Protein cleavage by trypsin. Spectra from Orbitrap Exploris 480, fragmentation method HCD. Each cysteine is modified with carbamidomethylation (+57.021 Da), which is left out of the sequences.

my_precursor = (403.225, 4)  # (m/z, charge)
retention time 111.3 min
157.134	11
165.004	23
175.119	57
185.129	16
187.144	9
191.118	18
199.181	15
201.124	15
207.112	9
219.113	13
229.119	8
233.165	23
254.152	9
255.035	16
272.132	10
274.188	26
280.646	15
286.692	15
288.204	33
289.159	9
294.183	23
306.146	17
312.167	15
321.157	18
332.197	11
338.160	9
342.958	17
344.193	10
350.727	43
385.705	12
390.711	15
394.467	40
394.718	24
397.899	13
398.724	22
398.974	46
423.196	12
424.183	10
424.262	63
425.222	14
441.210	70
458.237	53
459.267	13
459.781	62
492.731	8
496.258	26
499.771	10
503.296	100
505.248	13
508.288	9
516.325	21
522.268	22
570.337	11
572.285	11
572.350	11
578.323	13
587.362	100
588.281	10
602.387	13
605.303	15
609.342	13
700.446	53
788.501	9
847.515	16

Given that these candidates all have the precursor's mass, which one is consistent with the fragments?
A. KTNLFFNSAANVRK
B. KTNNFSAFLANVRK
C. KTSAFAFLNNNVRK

Best fit: B
The b and y ion matches total 4 for A, 12 for B and 1 for C.

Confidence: 99%
Matched peaks:
157.134 internal-LA-CO
185.129 internal-LA
191.118 internal-AF-CO
219.113 internal-AF
294.183 y5++
306.146 internal-FSA
332.197 internal-AFL
338.160 b6-NH3++
344.193 b3
350.727 y6++
398.724 prec-H2O++++
424.262 y7++
441.210 b4-NH3
458.237 b4
459.781 y8++
503.296 y9++
516.325 y4
570.337 y5-NH3
587.362 y5
588.281 b5-NH3
605.303 b5
700.446 y6
847.515 y7